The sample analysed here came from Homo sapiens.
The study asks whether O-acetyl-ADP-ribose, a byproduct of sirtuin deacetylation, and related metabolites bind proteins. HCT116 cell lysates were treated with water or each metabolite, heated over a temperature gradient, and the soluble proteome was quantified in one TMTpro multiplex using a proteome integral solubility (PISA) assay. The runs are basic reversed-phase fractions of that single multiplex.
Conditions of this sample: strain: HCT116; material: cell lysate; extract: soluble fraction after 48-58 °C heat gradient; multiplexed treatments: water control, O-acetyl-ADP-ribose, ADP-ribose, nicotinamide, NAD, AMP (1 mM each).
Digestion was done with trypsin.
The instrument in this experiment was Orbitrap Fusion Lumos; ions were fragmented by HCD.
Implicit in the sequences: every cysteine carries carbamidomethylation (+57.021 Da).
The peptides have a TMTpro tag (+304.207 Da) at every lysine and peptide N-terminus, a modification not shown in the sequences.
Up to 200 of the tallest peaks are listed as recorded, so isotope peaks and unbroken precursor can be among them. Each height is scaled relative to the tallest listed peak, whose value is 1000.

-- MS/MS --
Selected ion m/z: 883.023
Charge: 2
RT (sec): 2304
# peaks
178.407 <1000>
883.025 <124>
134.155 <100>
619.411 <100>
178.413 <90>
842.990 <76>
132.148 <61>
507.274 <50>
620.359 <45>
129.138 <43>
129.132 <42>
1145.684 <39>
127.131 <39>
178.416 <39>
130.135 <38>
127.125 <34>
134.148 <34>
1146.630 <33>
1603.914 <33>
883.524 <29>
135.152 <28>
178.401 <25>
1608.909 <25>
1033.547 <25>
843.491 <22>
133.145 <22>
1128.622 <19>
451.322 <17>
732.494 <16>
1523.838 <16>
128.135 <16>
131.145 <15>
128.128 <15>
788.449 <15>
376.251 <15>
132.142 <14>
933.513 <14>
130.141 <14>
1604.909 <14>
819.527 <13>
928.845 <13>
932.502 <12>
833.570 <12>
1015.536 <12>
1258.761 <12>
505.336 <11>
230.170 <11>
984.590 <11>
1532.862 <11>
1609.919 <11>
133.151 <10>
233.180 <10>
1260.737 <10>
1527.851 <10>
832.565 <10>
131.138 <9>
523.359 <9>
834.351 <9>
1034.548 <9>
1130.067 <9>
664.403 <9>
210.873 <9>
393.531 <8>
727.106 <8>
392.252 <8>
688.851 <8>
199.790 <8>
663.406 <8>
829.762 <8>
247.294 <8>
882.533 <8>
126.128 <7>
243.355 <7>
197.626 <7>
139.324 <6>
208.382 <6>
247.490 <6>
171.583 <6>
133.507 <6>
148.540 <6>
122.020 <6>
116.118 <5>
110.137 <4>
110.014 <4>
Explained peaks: 126.13 = tag reporter, 127.13 = tag reporter, 127.13 = tag reporter, 128.13 = tag reporter, 128.14 = tag reporter, 129.13 = tag reporter, 129.14 = tag reporter, 130.14 = tag reporter, 130.14 = tag reporter, 131.14 = tag reporter, 131.15 = tag reporter, 132.14 = tag reporter, 132.15 = tag reporter, 133.15 = tag reporter, 133.15 = tag reporter, 134.15 = tag reporter, 134.16 = tag reporter, 135.15 = tag reporter, 392.25 = b1, 451.32 = y1, 505.34 = y2-NH3, 507.27 = b2, 619.41 = y3, 620.36 = b3, 732.49 = y4, 788.45 = b5, 819.53 = y5, 883.03 = precursor++, 883.52 = precursor++ M+1, 1015.54 = b8-H2O, 1033.55 = b8, 1034.55 = b8 M+1, 1128.62 = b9-H2O, 1145.68 = y9, 1146.63 = b9, 1258.76 = y10
Top candidate: SDLPASASLPAK (0.99)
Molecular formula: C66[13C]14H135N15[15N]4O24
Theoretical neutral mass: 1764.0278 Da
Share of listed intensity explained: 40%
Bond coverage: 8 of 11
Neutral mass: 1764.031 Da
Stretches of unproven order: P4-A5, S6-A7, P10-A11